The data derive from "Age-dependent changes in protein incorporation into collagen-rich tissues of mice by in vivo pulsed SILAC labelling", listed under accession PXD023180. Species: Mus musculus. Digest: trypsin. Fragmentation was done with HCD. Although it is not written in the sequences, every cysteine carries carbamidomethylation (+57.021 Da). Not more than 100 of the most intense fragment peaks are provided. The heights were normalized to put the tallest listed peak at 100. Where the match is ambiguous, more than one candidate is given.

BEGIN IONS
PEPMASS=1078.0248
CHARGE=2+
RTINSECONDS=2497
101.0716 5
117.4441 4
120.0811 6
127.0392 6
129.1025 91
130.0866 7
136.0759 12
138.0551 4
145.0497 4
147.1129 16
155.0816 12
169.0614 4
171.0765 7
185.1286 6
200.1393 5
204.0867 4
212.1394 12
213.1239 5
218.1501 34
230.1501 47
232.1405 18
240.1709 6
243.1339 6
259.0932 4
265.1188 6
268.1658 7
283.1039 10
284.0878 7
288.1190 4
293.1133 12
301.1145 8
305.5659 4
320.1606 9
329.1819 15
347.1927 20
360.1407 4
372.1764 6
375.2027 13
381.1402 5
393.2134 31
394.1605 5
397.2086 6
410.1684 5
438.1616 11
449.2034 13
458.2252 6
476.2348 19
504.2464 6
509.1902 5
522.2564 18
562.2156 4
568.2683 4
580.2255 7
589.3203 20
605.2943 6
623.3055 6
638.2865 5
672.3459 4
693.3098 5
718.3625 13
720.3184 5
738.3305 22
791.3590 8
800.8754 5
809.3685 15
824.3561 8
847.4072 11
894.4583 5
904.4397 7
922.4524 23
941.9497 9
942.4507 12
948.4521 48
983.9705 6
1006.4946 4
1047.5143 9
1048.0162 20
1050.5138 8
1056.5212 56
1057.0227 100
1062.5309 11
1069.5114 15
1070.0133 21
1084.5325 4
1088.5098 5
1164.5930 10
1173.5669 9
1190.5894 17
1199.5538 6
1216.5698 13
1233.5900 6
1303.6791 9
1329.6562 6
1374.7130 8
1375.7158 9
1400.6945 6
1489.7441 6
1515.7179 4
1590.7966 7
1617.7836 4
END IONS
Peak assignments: imm. Q (101.0716) | y1-H2O+ (129.1025) | y1-NH3+ (130.0866) | imm. Y (136.0759) | y1+ (147.1129) | internal-AI (185.1286) | y2-H2O+ (200.1393) | b2-H2O+ (212.1394) | b2-NH3+ (213.1239) | y2+ (218.1501) | b2+ (230.1501) | internal-EL (243.1339) | internal-EE (259.0932) | internal-YE-CO (265.1188) | internal-TDA (288.1190) | internal-YE (293.1133) | y3-H2O+ (329.1819) | y3+ (347.1927) | internal-TEE (360.1407) | internal-EEL (372.1764) | b3-H2O+ (375.2027) | b3+ (393.2134) | internal-YET (394.1605) | y4-H2O+ (458.2252) | y4+ (476.2348) | b4-H2O+ (504.2464) | internal-YETD (509.1902) | b4+ (522.2564) | y5+ (589.3203) | b5-H2O+ (605.2943) | b5+ (623.3055) | y6+ (718.3625) | b6-H2O+ (720.3184) | b6+ (738.3305) | b7-H2O+ (791.3590) | b7+ (809.3685) | y7+ (847.4072) | a8+ (894.4583) | b8-H2O+ (904.4397) | b8+ (922.4524) | y8+ (948.4521) | b9+ (1050.5138) | p-NH3++ (1069.5114) | p-NH3++ iso1 (1070.0133) | y9-NH3+ (1088.5098) | y10-NH3+ (1216.5698) | y10+ (1233.5900) | y11-NH3+ (1329.6562) | y12-NH3+ (1400.6945) | y13-NH3+ (1515.7179)
Candidates:
1) TKYETDAIQR[+0.9840]TEELEEAK (fairly high, 90%)
PTMs: citrullination on R10; Precursor mass error: +1.0 ppm; Bond coverage: 16 of 17; Neutral mass: 2154.035 Da; Order taken from the database: T1-K2